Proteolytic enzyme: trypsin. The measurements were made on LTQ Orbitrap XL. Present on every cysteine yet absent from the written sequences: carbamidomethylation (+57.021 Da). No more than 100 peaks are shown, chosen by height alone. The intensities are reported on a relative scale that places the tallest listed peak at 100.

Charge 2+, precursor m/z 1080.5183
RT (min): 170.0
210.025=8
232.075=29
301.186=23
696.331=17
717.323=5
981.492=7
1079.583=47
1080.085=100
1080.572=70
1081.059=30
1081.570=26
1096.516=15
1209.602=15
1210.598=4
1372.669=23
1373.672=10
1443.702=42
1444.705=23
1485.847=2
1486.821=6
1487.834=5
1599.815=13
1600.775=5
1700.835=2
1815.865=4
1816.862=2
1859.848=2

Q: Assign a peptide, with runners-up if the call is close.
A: ACIDTGVAYLDTAIHEEPGK
Conf.: secure, 99%

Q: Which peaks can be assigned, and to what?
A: 301.186 [y3 +PGK], 696.331 [y6 +HEE], 981.492 [y9 +TAI], 1096.516 [y10 +D], 1209.602 [y11 +L], 1372.669 [y12 +Y], 1443.702 [y13 +A], 1599.815 [y15 +GV], 1700.835 [y16 +T], 1815.865 [y17 +D], 232.075 [b2 +AC], 717.323 [b7], 1859.848 [b17], 1210.598 [y11 iso1], 1373.672 [y12 iso1], 1444.705 [y13 iso1], 1816.862 [y17 iso1]

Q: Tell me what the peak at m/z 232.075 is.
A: The signal at m/z 232.075 corresponds to b2, namely the first 2 residues (AC), charge 1+.